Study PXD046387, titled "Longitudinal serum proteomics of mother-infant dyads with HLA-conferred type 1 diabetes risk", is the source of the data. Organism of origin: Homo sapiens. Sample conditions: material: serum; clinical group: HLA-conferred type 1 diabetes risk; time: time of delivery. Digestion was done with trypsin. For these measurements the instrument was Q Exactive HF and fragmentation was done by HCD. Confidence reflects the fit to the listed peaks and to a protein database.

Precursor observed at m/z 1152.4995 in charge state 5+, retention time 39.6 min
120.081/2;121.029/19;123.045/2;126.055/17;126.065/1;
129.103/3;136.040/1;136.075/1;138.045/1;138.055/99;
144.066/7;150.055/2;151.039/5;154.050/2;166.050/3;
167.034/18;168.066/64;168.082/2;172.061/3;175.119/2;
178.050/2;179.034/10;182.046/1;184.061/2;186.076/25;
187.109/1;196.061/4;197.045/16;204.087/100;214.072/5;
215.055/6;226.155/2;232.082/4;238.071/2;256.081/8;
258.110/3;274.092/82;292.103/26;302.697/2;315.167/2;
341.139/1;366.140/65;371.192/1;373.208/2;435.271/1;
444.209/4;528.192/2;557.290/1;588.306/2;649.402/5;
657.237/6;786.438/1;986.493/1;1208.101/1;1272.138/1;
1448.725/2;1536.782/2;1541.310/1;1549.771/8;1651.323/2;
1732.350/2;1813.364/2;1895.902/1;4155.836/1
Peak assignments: 175.119 (y1 +R), 435.271 (y3 +FL), 649.402 (y5 +TI), 187.109 (b2 +SV), 315.167 (b3 +Q), 444.209 (b4 +E), 557.290 (b5 +I), 986.493 (b9-18), 138.055 (ox HexNAc fragment), 144.066 (ox HexNAc fragment), 168.066 (ox HexNAc-2H2O), 186.076 (ox HexNAc-H2O), 204.087 (ox HexNAc), 274.092 (ox NeuAc-H2O), 292.103 (ox NeuAc), 366.140 (ox HexHexNAc), 528.192 (ox Hex2HexNAc), 657.237 (ox HexHexNAcNeuAc), 1549.771 (Y1(2+)), 1651.323 (Y2(2+)), 1732.350 (Y3(2+)), 1813.364 (Y4(2+)), 258.110 (QE internal), 371.192 (QEI internal), 120.081 (immonium F), 136.075 (immonium Y)
Top hit: SVQEIQATFFYFTPN[Glycan:HexNAc5Hex6NeuAc3]KTEDTIFLR picked at isotope +2
Reliability: 90%
Modified residues: an N-glycan of composition HexNAc5Hex6NeuAc3 on N15 | Chemical formula: C244H375N39O119 | Explained intensity: 76% | Bond coverage: 7 of 23 | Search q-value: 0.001 | Neutral mass: 5757.461 Da (M+2 peak)